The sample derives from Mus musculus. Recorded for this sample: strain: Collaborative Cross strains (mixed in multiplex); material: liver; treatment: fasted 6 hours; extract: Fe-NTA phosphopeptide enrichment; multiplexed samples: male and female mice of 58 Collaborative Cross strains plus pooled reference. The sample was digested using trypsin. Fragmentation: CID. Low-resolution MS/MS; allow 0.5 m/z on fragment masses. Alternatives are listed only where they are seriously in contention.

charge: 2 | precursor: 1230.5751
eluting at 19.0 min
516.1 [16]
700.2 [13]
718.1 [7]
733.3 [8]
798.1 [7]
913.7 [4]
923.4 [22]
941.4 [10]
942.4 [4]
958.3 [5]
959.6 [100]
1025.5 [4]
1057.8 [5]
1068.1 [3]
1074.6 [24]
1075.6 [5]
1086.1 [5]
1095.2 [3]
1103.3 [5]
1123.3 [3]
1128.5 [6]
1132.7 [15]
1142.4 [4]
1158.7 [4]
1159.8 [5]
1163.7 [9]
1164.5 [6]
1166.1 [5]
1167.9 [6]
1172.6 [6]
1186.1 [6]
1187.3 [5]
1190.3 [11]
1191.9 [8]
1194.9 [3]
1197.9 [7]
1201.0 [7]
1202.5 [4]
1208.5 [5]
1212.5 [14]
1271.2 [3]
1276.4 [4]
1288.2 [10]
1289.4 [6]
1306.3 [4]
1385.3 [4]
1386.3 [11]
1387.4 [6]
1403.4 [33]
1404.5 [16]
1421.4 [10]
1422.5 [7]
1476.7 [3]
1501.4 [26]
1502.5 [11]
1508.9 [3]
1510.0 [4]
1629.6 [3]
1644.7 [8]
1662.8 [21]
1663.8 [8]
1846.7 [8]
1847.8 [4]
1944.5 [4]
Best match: [+229.1629]-GNDS[+79.9663]DGEAESDDPEK[+229.1629]K[+229.1629] (confidence 95%)
Mods: a TMT 6/10/11-plex tag on the N-terminus, phosphorylation on S4, a TMT 6/10/11-plex tag on K15 and a TMT 6/10/11-plex tag on K16 | Elemental formula: C89[13C]12H162N22[15N]3O43P | Monoisotopic mass: 2459.1310 Da | Mass error: +1.9 ppm | Matched intensity: 61% | Backbone bonds with an ion: 7 of 15 | Source protein: Vacuolar protein sorting-associated protein 4B (Vps4b, P46467) | Residues: 99-114 | Observed mass: 2459.136 Da | Order taken from the database: G1-D3, S4-D5, G6-E7, A8-S10, P13-E14
Peak assignments:
- y2, 733.3
- y4, 959.6
- y5, 1074.6
- y9, 1476.7
- y11, 1662.8
- b3, 516.1
- b5, 798.1
- b10, 1271.2
- b11, 1386.3
- b12, 1501.4
- y4-H2O, 941.4
- y6-NH3, 1172.6
- y11-H2O, 1644.7
- y13-H3PO4, 1846.7
- b5-H3PO4, 700.2
- b11-H3PO4, 1288.2
- b12-H3PO4, 1403.4
- b14-H3PO4, 1629.6
- y4-H2O isotope, 942.4
- y5 isotope, 1075.6
- b11-H3PO4 isotope, 1289.4
- b11 isotope, 1387.4
- b12-H3PO4 isotope, 1404.5
- b12 isotope, 1502.5
- y11 isotope, 1663.8
- y13-H3PO4 isotope, 1847.8